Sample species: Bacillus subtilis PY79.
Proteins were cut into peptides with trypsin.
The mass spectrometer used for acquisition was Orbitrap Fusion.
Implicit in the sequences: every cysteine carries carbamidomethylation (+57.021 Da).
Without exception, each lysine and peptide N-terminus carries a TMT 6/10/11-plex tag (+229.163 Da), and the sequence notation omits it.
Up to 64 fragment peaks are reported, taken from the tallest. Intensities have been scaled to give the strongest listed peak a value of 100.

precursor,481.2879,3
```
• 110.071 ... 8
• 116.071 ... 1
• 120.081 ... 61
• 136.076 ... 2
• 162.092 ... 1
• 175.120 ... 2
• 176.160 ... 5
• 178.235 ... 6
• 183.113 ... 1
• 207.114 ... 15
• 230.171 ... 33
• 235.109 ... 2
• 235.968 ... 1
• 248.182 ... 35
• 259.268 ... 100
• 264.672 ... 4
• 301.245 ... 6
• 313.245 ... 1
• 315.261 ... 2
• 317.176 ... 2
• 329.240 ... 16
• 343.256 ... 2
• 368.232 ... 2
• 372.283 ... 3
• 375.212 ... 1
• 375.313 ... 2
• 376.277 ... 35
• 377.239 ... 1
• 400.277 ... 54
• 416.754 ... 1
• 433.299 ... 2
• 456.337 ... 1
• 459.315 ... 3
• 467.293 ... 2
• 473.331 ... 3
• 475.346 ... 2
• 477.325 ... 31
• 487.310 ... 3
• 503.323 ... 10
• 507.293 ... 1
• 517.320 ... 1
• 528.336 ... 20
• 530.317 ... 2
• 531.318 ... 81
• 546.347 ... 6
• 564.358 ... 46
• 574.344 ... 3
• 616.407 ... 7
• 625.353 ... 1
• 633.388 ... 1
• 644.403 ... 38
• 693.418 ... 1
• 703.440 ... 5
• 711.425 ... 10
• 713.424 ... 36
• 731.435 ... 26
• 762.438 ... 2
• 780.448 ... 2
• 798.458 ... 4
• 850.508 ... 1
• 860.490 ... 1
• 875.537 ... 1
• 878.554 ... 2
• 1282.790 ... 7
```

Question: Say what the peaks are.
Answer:
376.277 → y1 +K
477.325 → y2 +T
564.358 → y3 +S
711.425 → y4 +F
798.458 → y5 +S
329.240 → b1 +V
400.277 → b2 +A
531.318 → b3 +M
644.403 → b4 +L
731.435 → b5 +S
459.315 → y2-H2O
546.347 → y3-H2O
693.418 → y4-H2O
780.448 → y5-H2O
713.424 → b5-H2O
860.490 → b6-H2O
301.245 → a1
372.283 → a2
503.323 → a3
616.407 → a4
703.440 → a5
207.114 → internal SF-CO
235.109 → internal SF
120.081 → F immonium
230.171 → intact tag

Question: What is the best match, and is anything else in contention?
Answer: VAMLSFSTK
Reliability: 0.99